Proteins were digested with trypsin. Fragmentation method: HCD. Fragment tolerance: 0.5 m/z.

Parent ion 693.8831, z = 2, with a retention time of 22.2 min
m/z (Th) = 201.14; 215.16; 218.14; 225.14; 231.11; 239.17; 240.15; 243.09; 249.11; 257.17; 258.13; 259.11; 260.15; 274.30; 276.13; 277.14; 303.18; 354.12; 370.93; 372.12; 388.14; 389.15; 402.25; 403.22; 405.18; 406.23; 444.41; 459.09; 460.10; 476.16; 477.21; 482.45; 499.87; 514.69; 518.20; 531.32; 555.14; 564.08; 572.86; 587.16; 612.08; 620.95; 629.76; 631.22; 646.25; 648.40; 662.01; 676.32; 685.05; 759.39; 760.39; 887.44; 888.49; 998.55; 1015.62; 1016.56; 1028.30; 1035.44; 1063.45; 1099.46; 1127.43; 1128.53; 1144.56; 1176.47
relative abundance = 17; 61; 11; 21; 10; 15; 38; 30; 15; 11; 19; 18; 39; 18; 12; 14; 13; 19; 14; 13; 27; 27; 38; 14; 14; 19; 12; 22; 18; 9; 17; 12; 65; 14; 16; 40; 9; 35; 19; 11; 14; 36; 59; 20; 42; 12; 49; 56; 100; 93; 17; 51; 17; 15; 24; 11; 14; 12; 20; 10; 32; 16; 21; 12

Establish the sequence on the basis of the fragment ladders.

From precursor m/z 693.8831 and charge 2+, the neutral mass comes to 1385.752 Da.

y-ion series, C-terminus onward, starting at 19.018 (water plus a proton):
y2 303.18: +284.16 = a gap that could be F + H, or H + M(+15.99), or K/Q + R
y3 402.25: +99.07 = V
y4 531.32: +129.07 = E
y5 646.25: +114.93 = D
y6 759.39: +113.14 = L/I
y7 887.44: +128.05 = K/Q
y8 1015.62: +128.18 = K/Q
y9 1144.56: +128.94 = E
Subtracting the last y ion from MH+: 242.20 = a gap that could be E + L/I, or K/Q + N

b-ion series, N-terminus onward, starting at 1.007 (a proton):
b2 243.09: +242.08 = a gap that could be E + L/I, or K/Q + N
b3 372.12: +129.03 = E

That gives [242.08 Da]E(K/Q)(K/Q)LDEV[284.16 Da]; these steps do not settle the rest. Leu and Ile weigh the same, so both are written L.

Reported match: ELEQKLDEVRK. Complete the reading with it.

The gap of 242.08 is EL, calculated 242.127.
The gap of 284.16 is RK, calculated 284.196.
Its calculated mass is 1385.751 Da, and the precursor gives 1385.752.

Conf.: secure, 99%
Identified fragments: {"215.16": "a2", "225.14": "b2-H2O", "243.09": "b2", "303.18": "y2", "354.12": "b3-H2O", "372.12": "b3", "402.25": "y3", "403.22": "y3 13C", "444.41": "y7++", "531.32": "y4", "572.86": "y9++", "620.95": "b10++", "629.76": "y10++", "646.25": "y5", "685.05": "precursor-H2O++", "759.39": "y6", "760.39": "y6 13C", "887.44": "y7", "888.49": "y7 13C", "998.55": "y8-NH3", "1015.62": "y8", "1016.56": "y8 13C", "1144.56": "y9"}